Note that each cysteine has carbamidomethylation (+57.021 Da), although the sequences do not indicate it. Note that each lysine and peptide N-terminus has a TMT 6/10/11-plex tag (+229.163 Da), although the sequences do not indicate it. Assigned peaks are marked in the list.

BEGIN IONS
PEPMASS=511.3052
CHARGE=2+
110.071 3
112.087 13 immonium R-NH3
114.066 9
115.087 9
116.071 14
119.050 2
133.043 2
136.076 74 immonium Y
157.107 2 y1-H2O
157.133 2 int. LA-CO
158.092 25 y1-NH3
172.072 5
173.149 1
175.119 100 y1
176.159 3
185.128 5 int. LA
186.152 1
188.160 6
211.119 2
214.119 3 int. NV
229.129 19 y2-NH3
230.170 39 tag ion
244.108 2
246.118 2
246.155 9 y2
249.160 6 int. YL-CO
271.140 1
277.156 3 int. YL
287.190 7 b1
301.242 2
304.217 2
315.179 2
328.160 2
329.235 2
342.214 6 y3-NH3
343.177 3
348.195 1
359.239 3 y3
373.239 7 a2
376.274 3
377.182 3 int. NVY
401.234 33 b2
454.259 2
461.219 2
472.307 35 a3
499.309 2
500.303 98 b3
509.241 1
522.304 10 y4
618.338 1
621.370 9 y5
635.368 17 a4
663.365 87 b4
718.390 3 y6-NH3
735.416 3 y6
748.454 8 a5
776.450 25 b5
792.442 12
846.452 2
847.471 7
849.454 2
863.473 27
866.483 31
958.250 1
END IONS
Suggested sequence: GNVYLAR 99%
Modifications: only the fixed ones | Chemical formula: C43[13C]4H77N12[15N]O12 | Monoisotopic mass: 1020.5919 Da | Explained intensity: 79% | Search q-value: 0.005 | Observed mass: 1020.596 Da | Termini: one end was not made by the enzyme | Order taken from the database: none

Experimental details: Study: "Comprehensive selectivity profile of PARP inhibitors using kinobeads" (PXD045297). Sample from Homo sapiens. Kinobeads competition pull-down with PARP inhibitors (olaparib, talazoparib, niraparib) in a lysate mix of human cell lines and placenta, in a 9-point dose-response with TMT quantification. The aim is to find kinase off-targets of each inhibitor. Sample details: material: lysate mix of HEK293, K-562, HepG2 cells and placenta; method: kinobeads pull-down, TMT labelled. Cleavage enzyme: trypsin.